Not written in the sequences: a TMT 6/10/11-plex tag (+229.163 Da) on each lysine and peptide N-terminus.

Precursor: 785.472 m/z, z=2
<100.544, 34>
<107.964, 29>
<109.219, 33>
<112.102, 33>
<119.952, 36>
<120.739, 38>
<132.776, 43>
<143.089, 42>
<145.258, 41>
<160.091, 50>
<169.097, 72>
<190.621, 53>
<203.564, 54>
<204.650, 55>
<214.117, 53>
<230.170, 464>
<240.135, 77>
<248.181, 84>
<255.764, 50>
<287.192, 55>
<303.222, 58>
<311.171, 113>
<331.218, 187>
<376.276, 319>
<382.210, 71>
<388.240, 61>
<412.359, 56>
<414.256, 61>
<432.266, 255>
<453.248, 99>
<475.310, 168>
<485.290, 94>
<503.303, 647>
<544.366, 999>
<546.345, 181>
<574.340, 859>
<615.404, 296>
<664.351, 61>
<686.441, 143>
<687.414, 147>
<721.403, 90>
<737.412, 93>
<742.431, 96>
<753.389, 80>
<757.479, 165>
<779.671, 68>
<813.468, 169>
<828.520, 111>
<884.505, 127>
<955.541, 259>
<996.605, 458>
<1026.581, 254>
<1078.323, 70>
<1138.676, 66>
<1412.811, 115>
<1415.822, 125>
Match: TTAAPAAAAAPAK, probability 0.99
Modified residues: only the fixed ones; Formula: C64[13C]8H122N16[15N]2O20; Theoretical neutral mass: 1568.9292 Da; Matched intensity: 80%; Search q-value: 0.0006; Precursor neutral mass: 1568.929 Da; Order not fixed by the main ion series: P5-A6, P11-A12
Assignments: 376.276 y1, 544.366 y3, 615.404 y4, 686.441 y5, 757.479 y6, 828.520 y7, 996.605 y9, 1138.676 y11, 331.218 b1, 432.266 b2, 503.303 b3, 574.340 b4, 742.431 b6, 813.468 b7, 884.505 b8, 955.541 b9, 1026.581 b10, 414.256 b2-H2O, 485.290 b3-H2O, 303.222 a1, 475.310 a3, 546.345 a4, 169.097 internal AP, 214.117 internal AAA, 240.135 internal AAP, 311.171 internal AAPA, 382.210 internal PAAAA, 453.248 internal PAAAAA, 230.170 cleaved tag

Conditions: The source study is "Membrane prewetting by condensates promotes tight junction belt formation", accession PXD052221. This one is from Canis lupus familiaris. Experimental condition: strain: MDCK-II. Proteolytic enzyme: trypsin. Spectra were acquired on Orbitrap Fusion Lumos.